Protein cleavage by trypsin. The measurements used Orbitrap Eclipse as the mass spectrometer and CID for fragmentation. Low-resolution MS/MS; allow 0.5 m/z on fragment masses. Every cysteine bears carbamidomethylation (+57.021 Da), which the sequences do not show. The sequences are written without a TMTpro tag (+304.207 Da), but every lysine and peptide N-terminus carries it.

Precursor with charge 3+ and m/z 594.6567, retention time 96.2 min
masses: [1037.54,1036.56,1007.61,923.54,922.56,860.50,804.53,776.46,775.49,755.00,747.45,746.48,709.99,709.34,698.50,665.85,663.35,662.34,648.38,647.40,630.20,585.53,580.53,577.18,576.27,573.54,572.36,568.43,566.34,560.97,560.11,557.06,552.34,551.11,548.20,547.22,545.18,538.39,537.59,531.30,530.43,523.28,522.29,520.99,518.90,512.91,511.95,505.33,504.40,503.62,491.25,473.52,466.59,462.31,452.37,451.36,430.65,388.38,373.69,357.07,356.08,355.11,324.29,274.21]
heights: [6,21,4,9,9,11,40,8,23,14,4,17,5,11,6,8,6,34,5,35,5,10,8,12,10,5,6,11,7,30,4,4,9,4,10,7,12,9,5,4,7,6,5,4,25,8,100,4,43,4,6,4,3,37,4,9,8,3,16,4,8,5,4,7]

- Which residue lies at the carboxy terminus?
  Arginine, i.e. R.

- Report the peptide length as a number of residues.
  Number of residues: 12.

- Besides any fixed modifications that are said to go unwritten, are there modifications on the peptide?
  None.

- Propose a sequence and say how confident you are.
  ENVVNFIDCLVR (high, 99%)

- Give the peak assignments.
  274.21 = y2 | 662.34 = y5 | 775.49 = y6 | 388.38 = y6(2+) | 922.56 = y7 | 1036.56 = y8 | 518.90 = y8(2+) | 568.43 = y9(2+) | 548.20 = b2 | 647.40 = b3 | 746.48 = b4 | 860.50 = b5 | 1007.61 = b6 | 504.40 = b6(2+) | 560.97 = b7(2+) | 698.50 = b9(2+) | 755.00 = b10(2+) | 804.53 = b11(2+) | 665.85 = y11-H2O(2+) | 648.38 = b3+i | 663.35 = y5+i | 747.45 = b4+i | 776.46 = y6+i | 1037.54 = y8+i

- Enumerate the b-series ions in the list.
  b2, b3, b4, b5, b6, b7, b9, b10 and b11.

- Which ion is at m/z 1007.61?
  At m/z 1007.61: b6, corresponding to the first 6 residues (ENVVNF), charge 1+.